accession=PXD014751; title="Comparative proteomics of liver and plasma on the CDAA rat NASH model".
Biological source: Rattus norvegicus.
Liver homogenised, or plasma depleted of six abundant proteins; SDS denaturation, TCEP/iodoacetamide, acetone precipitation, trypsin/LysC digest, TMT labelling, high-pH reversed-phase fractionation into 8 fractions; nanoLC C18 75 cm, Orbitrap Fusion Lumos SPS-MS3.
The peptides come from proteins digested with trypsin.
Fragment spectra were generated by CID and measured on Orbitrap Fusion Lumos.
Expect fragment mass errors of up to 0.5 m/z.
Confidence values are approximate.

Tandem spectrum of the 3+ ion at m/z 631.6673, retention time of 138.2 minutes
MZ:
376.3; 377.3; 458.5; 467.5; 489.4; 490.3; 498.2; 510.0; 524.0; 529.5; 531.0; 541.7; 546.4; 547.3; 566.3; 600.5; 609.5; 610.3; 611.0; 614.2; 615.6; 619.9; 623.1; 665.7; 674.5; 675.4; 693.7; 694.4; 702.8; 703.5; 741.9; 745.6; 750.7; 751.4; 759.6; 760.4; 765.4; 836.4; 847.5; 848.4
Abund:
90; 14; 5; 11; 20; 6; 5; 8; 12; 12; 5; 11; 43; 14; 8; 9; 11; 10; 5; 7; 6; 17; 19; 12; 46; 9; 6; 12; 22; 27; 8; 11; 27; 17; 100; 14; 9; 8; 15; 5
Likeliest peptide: ELHLNDNPLGDEGLK[TMT6plex], probability 99%
Modified residues: a TMT 6/10/11-plex tag on K15; Share of listed intensity explained: 61%; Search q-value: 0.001; Protein match: Ribonuclease inhibitor (Rnh1, P29315); Taxon: Rattus norvegicus; Neutral mass: 1891.980 Da; Residues the ladder does not order: E1-N7, G10-D11
Fragment assignments:
y1	376.3
y1 13C	377.3
b8 2+	467.5
y2	489.4
y2 13C	490.3
b9 2+	524.0
y8 2+	529.5
y3	546.4
y3 13C	547.3
b12 2+	674.5
y4	675.4
b13 2+	702.8
b14 2+	759.6
b7	836.4
y6	847.5
y6 13C	848.4